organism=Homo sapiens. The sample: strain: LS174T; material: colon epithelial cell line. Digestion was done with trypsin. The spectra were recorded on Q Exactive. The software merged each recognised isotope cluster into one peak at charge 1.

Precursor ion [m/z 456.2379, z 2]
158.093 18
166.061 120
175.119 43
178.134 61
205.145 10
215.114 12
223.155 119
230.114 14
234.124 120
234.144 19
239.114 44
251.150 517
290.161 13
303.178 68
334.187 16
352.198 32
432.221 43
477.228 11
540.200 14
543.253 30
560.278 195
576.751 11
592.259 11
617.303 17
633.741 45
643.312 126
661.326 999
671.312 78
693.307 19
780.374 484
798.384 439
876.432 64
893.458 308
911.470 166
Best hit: LHTQEAGR
Est. probability: 0.99
Mods: none | Precursor mass error: -0.9 ppm | Explained intensity: 79% | Cleavages seen: 6 of 7 | From protein: Supervillin (SVIL, O95425) | Position in protein: 1160-1167 | Measured neutral mass: 910.461 Da | Order not fixed by the main ion series: A6-G7
Explained peaks: [(175.12, "y1"), (303.18, "y3"), (432.22, "y4"), (560.28, "y5"), (661.33, "y6"), (798.38, "y7"), (251.15, "b2"), (352.20, "b3"), (158.09, "y1-NH3"), (215.11, "y2-NH3"), (543.25, "y5-NH3"), (643.31, "y6-H2O"), (780.37, "y7-H2O"), (334.19, "b3-H2O"), (223.16, "a2"), (911.47, "precursor"), (230.11, "internal TQ"), (239.11, "internal HT")]